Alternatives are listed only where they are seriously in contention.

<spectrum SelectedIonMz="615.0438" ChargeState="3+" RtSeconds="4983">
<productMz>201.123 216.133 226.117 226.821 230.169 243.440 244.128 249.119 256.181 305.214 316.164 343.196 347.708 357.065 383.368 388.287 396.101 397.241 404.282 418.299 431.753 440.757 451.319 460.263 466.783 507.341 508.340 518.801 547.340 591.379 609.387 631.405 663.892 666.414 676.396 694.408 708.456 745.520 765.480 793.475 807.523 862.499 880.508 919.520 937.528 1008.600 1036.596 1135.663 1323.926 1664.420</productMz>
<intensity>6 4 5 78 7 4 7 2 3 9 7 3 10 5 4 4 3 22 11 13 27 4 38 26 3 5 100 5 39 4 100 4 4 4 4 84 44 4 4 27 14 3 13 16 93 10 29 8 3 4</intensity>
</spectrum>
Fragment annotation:
  201.123 int. VT
  226.117 int. VSG-H2O
  244.128 int. VSG
  305.214 cleaved tag
  343.196 int. VSGV
  418.299 b1
  451.319 y1
  508.340 y2
  547.340 b2
  591.379 y3-H2O
  609.387 y3
  666.414 a3
  676.396 b3-H2O
  694.408 b3
  708.456 y4
  765.480 a4
  793.475 b4
  807.523 y5
  862.499 b5-H2O
  880.508 b5
  919.520 b6-H2O
  937.528 b6
  1008.600 a7
  1036.596 b7
  1135.663 b8
Proposed sequence: [TMTpro]-LEFVSGVVVTGK[TMTpro] [99%]
PTMs: a TMTpro tag on the N-terminus and a TMTpro tag on K12; Formula: C73[13C]14H145N15[15N]4O23; Mass error: -0.9 ppm; Intensity explained: 73%; Organism: Bdellovibrio bacteriovorus; Measured neutral mass: 1842.110 Da

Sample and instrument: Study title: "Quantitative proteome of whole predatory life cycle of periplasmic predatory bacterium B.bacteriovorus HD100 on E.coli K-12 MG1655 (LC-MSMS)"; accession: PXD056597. This sample is of Bdellovibrio bacteriovorus HD100 origin. Recorded for this sample: strain: HD100 and K-12 MG1655; material: cell pellet; genotype: wild type; medium: Ca/HEPES buffer. The sample was digested using trypsin. Source instrument: Orbitrap Fusion Lumos.